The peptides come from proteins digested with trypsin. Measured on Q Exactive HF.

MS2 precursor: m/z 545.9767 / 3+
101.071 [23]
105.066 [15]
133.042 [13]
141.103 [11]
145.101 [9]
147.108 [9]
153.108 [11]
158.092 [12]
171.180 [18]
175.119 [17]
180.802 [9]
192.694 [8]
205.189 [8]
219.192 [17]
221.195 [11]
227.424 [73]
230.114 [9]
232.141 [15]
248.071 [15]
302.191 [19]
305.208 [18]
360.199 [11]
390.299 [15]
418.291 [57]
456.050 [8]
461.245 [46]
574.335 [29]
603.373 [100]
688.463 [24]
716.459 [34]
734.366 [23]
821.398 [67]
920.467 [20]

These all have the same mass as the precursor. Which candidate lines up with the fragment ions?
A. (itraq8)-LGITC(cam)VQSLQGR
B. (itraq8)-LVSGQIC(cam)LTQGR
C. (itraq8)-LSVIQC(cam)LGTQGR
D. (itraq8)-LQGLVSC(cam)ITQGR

D, that is, (itraq8)-LQGLVSC(cam)ITQGR. Matched b and y ions stand at 4 for A, 7 for B, 5 for C and 11 for D.

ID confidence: 99%
Peak annotations: {"y1": 175.119, "y2": 232.141, "y3": 360.199, "y4": 461.245, "y5": 574.335, "y6": 734.366, "y7": 821.398, "y8": 920.467, "b1": 418.291, "b3": 603.373, "b4": 716.459, "y1-NH3": 158.092, "a1": 390.299, "a4": 688.463, "TQ internal": 230.114, "SC(cam) internal": 248.071, "immonium Q": 101.071, "immonium C(cam)": 133.042}